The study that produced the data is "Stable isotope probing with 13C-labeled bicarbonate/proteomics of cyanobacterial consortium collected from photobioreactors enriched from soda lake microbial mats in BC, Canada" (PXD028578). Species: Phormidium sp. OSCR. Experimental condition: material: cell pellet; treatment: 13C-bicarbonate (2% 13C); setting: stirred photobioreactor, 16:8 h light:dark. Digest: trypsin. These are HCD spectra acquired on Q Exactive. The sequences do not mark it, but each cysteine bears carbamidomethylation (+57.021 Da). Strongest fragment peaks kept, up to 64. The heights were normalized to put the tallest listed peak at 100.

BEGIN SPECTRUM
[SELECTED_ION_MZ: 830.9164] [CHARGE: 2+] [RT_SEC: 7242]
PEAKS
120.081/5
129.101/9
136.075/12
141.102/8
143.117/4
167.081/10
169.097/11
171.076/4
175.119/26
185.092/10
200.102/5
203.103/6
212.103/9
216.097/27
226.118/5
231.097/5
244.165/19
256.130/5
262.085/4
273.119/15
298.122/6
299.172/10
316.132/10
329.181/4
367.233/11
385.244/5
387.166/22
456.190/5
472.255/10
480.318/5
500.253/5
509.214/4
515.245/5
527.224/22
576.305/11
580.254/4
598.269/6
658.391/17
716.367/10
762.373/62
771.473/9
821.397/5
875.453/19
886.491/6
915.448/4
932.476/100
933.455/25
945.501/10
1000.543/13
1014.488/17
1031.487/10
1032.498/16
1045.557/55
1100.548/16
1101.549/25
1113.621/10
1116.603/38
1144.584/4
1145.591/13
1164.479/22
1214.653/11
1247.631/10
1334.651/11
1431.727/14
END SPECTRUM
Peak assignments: 932.476 = y9+, 762.373 = y7+, 1045.557 = y10+, 1116.603 = y11+, 175.119 = y1+, 387.166 = internal APSM, 527.224 = b6-H2O+, 875.453 = y8+, 1431.727 = y14+, 169.097 = internal AP, 1334.651 = y13+, 576.305 = y5+, 316.132 = internal PSM, 185.092 = internal PS, 716.367 = y14++, 167.081 = internal PS-H2O, 1247.631 = y12+, 212.103 = b3-H2O+, 141.102 = internal AP-CO, 298.122 = internal PSM-H2O, 598.269 = b7-H2O+, 256.130 = internal SAP, 500.253 = internal PSMAL, 915.448 = y9-NH3+
Sequence: ASAPSMALGIGENSTVR, very strong, 99%
Mods: none
Molecular formula: C68H117N21O25S
Calculated monoisotopic mass: 1659.8250 Da
Mass error: -4.1 ppm
Precursor neutral mass: 1659.818 Da
Peptide ends: one end was not made by the enzyme
Order taken from the database: A1-A3, G11-E12, N13-V16